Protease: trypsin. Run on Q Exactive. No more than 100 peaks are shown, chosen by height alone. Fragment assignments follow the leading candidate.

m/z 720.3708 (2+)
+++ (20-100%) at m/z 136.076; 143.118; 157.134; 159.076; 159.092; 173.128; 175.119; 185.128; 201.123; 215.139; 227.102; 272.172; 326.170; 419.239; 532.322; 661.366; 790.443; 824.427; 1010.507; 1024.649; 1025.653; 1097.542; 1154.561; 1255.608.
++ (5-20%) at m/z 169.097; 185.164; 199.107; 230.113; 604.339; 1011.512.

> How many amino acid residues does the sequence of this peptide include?
The peptide is 12 residues long.

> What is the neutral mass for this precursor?
1438.727 Da; that is (m/z − 1.00728) times 2.

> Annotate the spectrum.
175.12 -> y(1), 272.17 -> y(2), 419.24 -> y(3), 532.32 -> y(4), 661.37 -> y(5), 824.43 -> y(6), 1010.51 -> y(7), 1097.54 -> y(8), 1154.56 -> y(9), 1255.61 -> y(10), 185.13 -> b(2), 157.13 -> a(2), 159.08 -> TG internal, 215.14 -> LT internal, 136.08 -> imm(Y), 159.09 -> imm(W), 1011.51 -> y(7) 13C

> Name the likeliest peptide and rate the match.
ALTGSWYEIFPR
Confidence: confident, 99%